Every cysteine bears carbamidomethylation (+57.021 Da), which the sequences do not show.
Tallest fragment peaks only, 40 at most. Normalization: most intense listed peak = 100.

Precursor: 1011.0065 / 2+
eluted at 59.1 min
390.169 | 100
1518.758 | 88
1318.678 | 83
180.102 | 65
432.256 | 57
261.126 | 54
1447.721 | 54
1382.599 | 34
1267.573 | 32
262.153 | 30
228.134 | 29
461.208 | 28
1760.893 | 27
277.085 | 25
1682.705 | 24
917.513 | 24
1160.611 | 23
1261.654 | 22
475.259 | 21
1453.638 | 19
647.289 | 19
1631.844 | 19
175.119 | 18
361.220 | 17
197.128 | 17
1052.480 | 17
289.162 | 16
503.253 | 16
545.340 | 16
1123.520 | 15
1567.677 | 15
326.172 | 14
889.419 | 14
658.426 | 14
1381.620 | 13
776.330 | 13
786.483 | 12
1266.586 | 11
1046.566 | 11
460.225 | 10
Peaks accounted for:
y1	175.119
y2	262.153
y3	361.220
y4	432.256
y5	545.340
y6	658.426
y7	786.483
y9	1046.566
y10	1160.611
y11	1261.654
y12	1318.678
y13	1447.721
y14	1518.758
y15	1631.844
y16	1760.893
b2	261.126
b3	390.169
b4	503.253
b2-64	197.128
b3-64	326.172
a4	475.259
int(M[Oxidation]E)	277.085
int(M[Oxidation]EIA)	461.208
Assignment: IM[Oxidation]EIAEGTNEMQLIAVSR, 0.99
PTMs: oxidation on M2
Molecular formula: C84H145N23O30S2
Calculated mass: 2019.9969 Da
Mass error: +0.8 ppm
Matched intensity: 67%
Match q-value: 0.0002
Observed mass: 2019.998 Da

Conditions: Experimental condition: organism: Metallosphaera javensis and Candidatus Micrarchaeota ARM-1; material: whole cells; treatment: co-culture with symbiont ARM-1. Digestion enzyme: trypsin. Instrument used: Orbitrap Exploris 480. Fragmentation used: HCD.